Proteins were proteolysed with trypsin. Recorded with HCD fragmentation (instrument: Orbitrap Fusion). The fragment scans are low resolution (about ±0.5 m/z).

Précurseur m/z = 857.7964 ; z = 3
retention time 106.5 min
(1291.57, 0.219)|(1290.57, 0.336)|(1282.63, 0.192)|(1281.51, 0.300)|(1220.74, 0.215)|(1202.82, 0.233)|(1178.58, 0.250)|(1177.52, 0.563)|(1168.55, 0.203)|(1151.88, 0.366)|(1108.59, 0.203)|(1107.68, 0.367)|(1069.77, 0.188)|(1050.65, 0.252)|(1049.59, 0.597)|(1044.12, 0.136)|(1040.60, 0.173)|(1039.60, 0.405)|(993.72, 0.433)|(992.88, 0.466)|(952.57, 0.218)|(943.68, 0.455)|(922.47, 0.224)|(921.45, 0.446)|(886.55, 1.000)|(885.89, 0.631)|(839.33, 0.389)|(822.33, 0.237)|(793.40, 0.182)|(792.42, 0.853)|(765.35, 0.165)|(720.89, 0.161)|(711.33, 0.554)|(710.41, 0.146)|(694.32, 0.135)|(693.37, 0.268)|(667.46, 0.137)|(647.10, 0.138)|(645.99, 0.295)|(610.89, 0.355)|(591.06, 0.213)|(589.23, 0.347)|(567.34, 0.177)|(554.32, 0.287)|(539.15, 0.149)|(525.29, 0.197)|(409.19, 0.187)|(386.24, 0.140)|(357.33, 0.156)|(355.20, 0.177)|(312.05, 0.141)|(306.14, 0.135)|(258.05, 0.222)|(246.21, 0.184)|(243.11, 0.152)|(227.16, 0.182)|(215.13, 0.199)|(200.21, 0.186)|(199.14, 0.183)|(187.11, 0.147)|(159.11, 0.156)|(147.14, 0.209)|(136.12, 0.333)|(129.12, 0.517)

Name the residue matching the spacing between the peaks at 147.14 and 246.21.
Measured gap 99.07 versus residue mass 99.07: a match to valine (V).

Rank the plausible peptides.
* (pyro)-QALRQLVEQQILESIQGSGTYVK [99%]

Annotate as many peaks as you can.
129.12 y1-H2O
136.12 imm Y
147.14 y1
246.21 y2
409.19 y3
525.29 b9²⁺
567.34 y5
589.23 b10²⁺
645.99 b11²⁺
711.33 y7
792.42 b7
793.40 b7+i
822.33 y8-NH3
839.33 y8
921.45 b8
922.47 b8+i
952.57 y9
1039.60 y10
1040.60 y10+i
1049.59 b9
1050.65 b9+i
1168.55 y11
1177.52 b10
1178.58 b10+i
1281.51 y12
1282.63 y12+i
1290.57 b11
1291.57 b11+i

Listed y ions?
y1, y2, y3, y5, y7, y8, y9, y10, y11 and y12.